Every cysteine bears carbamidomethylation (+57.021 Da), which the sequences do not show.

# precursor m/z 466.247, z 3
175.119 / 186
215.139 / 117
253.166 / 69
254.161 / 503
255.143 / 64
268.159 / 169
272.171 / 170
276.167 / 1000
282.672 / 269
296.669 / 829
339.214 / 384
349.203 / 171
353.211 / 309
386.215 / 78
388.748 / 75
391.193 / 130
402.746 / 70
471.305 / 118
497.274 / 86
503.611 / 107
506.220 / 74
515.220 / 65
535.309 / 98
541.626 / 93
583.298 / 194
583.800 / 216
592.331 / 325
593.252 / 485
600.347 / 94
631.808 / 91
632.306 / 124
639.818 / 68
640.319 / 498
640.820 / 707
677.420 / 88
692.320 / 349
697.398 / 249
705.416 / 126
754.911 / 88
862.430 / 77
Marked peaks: y2 (276.17); b5^2 (296.67); y5 (593.25); y6 (692.32); b5 (592.33); b6^2 (353.21); y1 (175.12); b4^2 (268.16); y3 (391.19); b6 (705.42); b4 (535.31); a6 (677.42); y8 (862.43); y4 (506.22); b7^2 (402.75); b2-NH3 (253.17)
Rank 1: LRQHGLVSDDTR
Probability correct: 99%
Chemical formula: C57H97N21O20 | Protein: Glucose-6-phosphate 1-dehydrogenase (zwf-1, Q5LRS7) | Organism: Ruegeria pomeroyi

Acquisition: The study covers Alteromonas macleodii and Ruegeria pomeroyi DSS-3. Digestion enzyme: trypsin. Spectra from Orbitrap Fusion.